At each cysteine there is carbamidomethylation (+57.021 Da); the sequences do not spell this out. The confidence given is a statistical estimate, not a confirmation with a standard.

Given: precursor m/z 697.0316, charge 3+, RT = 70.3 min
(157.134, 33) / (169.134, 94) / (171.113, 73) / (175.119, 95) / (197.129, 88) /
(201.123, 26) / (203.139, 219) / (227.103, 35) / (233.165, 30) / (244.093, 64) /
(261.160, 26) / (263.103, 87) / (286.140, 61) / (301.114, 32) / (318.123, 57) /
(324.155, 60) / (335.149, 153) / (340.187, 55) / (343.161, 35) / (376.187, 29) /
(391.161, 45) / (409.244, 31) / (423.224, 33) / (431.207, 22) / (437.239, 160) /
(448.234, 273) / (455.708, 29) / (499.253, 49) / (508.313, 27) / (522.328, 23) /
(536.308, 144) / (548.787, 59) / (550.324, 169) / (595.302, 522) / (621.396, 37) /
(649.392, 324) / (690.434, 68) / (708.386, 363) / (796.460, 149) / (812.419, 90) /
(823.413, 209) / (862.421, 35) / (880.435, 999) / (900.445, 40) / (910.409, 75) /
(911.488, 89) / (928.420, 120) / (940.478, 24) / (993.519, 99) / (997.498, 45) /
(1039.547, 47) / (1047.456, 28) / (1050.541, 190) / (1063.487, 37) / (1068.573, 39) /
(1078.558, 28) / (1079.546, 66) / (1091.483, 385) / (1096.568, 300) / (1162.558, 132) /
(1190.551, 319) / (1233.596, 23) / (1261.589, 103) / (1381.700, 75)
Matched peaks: [(175.12, "y1 +R"), (335.15, "y2 +C"), (448.23, "y3 +I"), (595.30, "y4 +F"), (708.39, "y5 +L"), (823.41, "y6 +D"), (880.44, "y7 +G"), (993.52, "y8 +L"), (1050.54, "y9 +G"), (197.13, "b2 +VP"), (423.22, "b4 +PE"), (536.31, "b5 +I"), (649.39, "b6 +I"), (796.46, "b7 +F"), (911.49, "b8 +D"), (1039.55, "b9 +Q"), (1096.57, "b10 +G"), (1381.70, "b13 +LGD"), (318.12, "y2-NH3"), (431.21, "y3-NH3"), (862.42, "y7-H2O"), (1078.56, "b10-H2O"), (1079.55, "b10-NH3"), (169.13, "a2"), (508.31, "a5"), (621.40, "a6"), (1068.57, "a10"), (171.11, "int GL"), (227.10, "int PE"), (233.17, "int IF-CO"), (244.09, "int DQ"), (261.16, "int IF"), (263.10, "int FD"), (286.14, "int LGD"), (301.11, "int DQG"), (324.16, "int PPE"), (340.19, "int PEI"), (343.16, "int GLGD"), (376.19, "int IFD"), (391.16, "int FDQ"), (437.24, "int PPEI"), (550.32, "int PPEII")]
Plausible peptides:
* VPPEIIFDQGLGDLFICR	very strong, 99%
PTMs: only the fixed ones; Formula: C96H149N23O27S; Bonds covered: 15 of 17; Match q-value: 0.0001; Species: Synechocystis sp.; Order not fixed by the main ion series: V1-P2, P3-E4

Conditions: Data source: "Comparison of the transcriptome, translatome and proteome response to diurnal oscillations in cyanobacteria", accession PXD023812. Organism: Synechocystis sp. PCC 6803 substr. GT-I. Sample conditions: strain: PCC 6803 substrain GT-I; material: cells; medium: BG-11; setting: turbidostat photobioreactor, artificial day-night light regime, 7% CO2. Proteins were proteolysed with trypsin. Which instrument and fragmentation? Q Exactive HF and HCD.